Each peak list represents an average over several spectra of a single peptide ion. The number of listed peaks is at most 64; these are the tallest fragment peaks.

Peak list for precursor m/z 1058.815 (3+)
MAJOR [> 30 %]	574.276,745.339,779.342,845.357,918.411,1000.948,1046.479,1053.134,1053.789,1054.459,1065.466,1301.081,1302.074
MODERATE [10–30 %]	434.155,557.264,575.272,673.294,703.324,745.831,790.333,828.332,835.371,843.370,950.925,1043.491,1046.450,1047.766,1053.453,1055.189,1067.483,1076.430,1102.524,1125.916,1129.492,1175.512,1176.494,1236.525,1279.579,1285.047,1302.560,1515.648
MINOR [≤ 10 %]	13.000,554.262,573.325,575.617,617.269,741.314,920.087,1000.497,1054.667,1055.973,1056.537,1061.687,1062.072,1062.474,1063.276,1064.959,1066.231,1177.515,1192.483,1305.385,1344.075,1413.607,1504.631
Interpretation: SDIATEKPAESQNNAEQSVEQQSEPQSDK
Assignment confidence: highly likely, 90%
Mods: none; Chemical formula: C127H204N38O57; Residues whose order the peaks leave open: S1-T5, K7-S11, Q12-N14, A15-E16, Q17-S18, P25-Q26, S27-K29
Fragment assignments: 574.276 [y5]; 703.324 [y6]; 790.333 [y7]; 918.411 [y8]; 1046.479 [y9]; 1175.512 [y10]; 745.339 [y13 2+]; 845.357 [y15 2+]; 1279.579 [y23 2+]; 1344.075 [y24 2+]; 617.269 [b6]; 1129.492 [b11]; 843.370 [b16 2+]; 950.925 [b18 2+]; 1000.497 [b19 2+]; 1064.959 [b20 2+]; 1236.525 [b23 2+]; 1301.081 [b24 2+]; 1413.607 [b26 2+]; 557.264 [y5-NH3]; 1055.973 [b20-H2O 2+]; 1053.134 [parent-NH3 3+]; 575.272 [y5 iso1]; 745.831 [y13 2+ iso1]; 1053.453 [parent-NH3 3+ iso1]; 1053.789 [parent-NH3 3+ iso2]

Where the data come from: Taxonomy: Zea mays. Fragmentation type: CID.